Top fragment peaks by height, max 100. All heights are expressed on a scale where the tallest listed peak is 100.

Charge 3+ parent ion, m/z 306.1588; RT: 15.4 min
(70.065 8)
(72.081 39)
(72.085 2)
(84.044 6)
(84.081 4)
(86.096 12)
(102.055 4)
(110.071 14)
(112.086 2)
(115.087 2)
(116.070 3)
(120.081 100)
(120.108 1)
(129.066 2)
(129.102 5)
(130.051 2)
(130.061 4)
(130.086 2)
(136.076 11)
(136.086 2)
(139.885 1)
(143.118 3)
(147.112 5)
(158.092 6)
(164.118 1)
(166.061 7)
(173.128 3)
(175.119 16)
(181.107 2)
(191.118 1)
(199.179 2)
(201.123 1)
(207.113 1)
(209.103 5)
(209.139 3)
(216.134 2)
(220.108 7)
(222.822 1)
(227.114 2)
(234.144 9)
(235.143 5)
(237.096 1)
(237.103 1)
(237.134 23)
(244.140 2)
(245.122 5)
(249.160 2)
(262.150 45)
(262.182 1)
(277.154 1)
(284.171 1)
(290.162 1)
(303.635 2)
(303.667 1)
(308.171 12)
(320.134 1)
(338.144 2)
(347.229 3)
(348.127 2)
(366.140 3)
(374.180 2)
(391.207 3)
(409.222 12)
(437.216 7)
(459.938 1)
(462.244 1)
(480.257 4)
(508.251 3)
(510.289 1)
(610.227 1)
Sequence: VHAEAFSR
Probability: 99%
Chemical formula: C40H61N13O12
Theoretical neutral mass: 915.4563 Da
Precursor error: -1.8 ppm
Cleavages seen: 6 of 7
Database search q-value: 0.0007
Species: Homo sapiens
Neutral mass: 915.455 Da
Peak labels: 120.08 -> F immonium, 262.15 -> y2, 72.08 -> V immonium, 237.13 -> b2, 175.12 -> y1, 110.07 -> H immonium, 409.22 -> y3, 308.17 -> b3, 437.22 -> b4, 158.09 -> y1-NH3, 84.04 -> E-H2O immonium, 209.10 -> HA internal, 245.12 -> y2-NH3, 480.26 -> y4, 102.06 -> E immonium, 391.21 -> y3-H2O, 508.25 -> b5, 209.14 -> a2, 338.14 -> HAE internal, 112.09 -> R-NH3 immonium, 244.14 -> y2-H2O, 181.11 -> HA-CO internal, 320.13 -> HAE-H2O internal, 462.24 -> y4-H2O, 290.16 -> b3-H2O

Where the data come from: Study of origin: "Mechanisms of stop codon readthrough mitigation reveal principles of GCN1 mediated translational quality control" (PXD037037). The study covers Caenorhabditis elegans and Homo sapiens. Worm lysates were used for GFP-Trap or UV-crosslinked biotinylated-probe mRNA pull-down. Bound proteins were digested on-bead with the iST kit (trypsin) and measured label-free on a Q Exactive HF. The digest was prepared with trypsin. MS2 spectra: HCD, acquired on Q Exactive HF.